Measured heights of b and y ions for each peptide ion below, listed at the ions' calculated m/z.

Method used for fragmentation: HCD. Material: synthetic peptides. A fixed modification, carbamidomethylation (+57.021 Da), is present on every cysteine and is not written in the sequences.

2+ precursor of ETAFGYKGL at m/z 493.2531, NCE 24
- pic 132.102 / 50 y1
- pic 189.123 / 80 y2
- pic 231.098 / 130 b2
- pic 302.135 / 60 b3
- pic 317.218 / 160 y3
- pic 342.689 / 200 y6²⁺
- pic 378.208 / 70 y7²⁺
- pic 428.732 / 30 y8²⁺
- pic 449.203 / 10 b4
- pic 480.282 / 120 y4
- pic 537.303 / 1000 y5
- pic 684.372 / 470 y6
- pic 755.409 / 390 y7
- pic 854.404 / 20 b8
- pic 856.456 / 20 y8

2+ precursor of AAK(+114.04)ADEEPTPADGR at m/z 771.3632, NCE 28
- pic 232.140 / 250 y2
- pic 347.167 / 70 y3
- pic 385.219 / 590 b3
- pic 418.204 / 20 y4
- pic 456.257 / 230 b4
- pic 515.257 / 550 y5
- pic 571.283 / 110 b5
- pic 616.305 / 60 y6
- pic 700.326 / 650 b6
- pic 713.358 / 1000 y7
- pic 735.845 / 90 y13²⁺
- pic 829.369 / 400 b7
- pic 842.400 / 270 y8
- pic 926.421 / 20 b8
- pic 971.443 / 260 y9
- pic 1027.469 / 250 b9
- pic 1086.470 / 570 y10
- pic 1157.507 / 770 y11
- pic 1195.559 / 30 b11
- pic 1310.586 / 80 b12

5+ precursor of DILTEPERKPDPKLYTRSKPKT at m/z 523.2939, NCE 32
- pic 120.066 / 120 y1
- pic 229.118 / 250 b2
- pic 248.160 / 20 y2
- pic 342.202 / 30 b3
- pic 345.213 / 50 y3
- pic 440.266 / 1000 y11³⁺
- pic 443.250 / 10 b4
- pic 477.748 / 30 b8²⁺
- pic 490.780 / 30 y8²⁺
- pic 510.959 / 10 y13³⁺
- pic 547.322 / 190 y9²⁺
- pic 590.322 / 30 b10²⁺
- pic 599.324 / 20 b15³⁺
- pic 605.691 / 20 y15³⁺
- pic 611.369 / 120 y10²⁺
- pic 647.836 / 130 b11²⁺
- pic 648.706 / 10 y16³⁺
- pic 659.896 / 430 y11²⁺
- pic 681.057 / 300 y17³⁺
- pic 717.409 / 10 y12²⁺
- pic 724.071 / 130 y18³⁺
- pic 757.753 / 140 y19³⁺
- pic 765.936 / 10 y13²⁺
- pic 954.489 / 50 b8
- pic 980.552 / 10 y8
- pic 1093.636 / 10 y9